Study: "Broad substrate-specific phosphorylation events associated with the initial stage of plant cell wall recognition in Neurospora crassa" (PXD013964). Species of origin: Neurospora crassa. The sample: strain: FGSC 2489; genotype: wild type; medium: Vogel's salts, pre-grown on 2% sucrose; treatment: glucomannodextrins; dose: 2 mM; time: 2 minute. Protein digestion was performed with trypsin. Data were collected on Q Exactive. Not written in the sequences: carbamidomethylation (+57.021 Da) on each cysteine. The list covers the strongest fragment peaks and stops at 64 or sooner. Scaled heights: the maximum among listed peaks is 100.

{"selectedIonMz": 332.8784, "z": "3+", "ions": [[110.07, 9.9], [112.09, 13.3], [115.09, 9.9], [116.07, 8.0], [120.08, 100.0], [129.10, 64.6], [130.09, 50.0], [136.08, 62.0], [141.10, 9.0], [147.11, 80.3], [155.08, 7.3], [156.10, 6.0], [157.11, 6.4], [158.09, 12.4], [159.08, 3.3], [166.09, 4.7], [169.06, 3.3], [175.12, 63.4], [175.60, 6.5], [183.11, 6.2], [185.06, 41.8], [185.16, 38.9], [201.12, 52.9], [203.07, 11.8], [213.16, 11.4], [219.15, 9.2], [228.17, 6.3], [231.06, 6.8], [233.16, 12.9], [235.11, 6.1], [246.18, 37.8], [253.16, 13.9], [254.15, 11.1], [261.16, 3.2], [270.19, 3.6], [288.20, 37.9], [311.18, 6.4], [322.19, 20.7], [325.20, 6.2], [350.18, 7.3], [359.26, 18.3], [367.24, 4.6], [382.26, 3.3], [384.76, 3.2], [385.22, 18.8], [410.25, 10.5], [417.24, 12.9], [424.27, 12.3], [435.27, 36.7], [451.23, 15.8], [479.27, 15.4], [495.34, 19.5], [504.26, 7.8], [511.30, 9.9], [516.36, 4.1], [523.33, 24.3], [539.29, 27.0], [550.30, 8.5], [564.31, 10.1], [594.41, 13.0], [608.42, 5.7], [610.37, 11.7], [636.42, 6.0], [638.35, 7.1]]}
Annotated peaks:
imm(R-NH3)	112.09
y1-H2O	129.10
y1-NH3	130.09
y1	147.11
a2	201.12
y2-H2O	228.17
y2	246.18
internal-RPG	311.18
y3	359.26
y7^2	384.76
b3	385.22
internal-RPGV	410.25
b8-NH3^2	417.24
internal-LRPG	424.27
a5	511.30
b5	539.29
a6	610.37
b6	638.35
Interpretation: DLRPGVIVK (0.99)
Modifications: none
Monoisotopic mass: 995.6128 Da
Precursor mass error: +0.6 ppm
Intensity explained: 38%
Protein: S-adenosylmethionine synthase (eth-1, P48466)
Position in protein: 353-361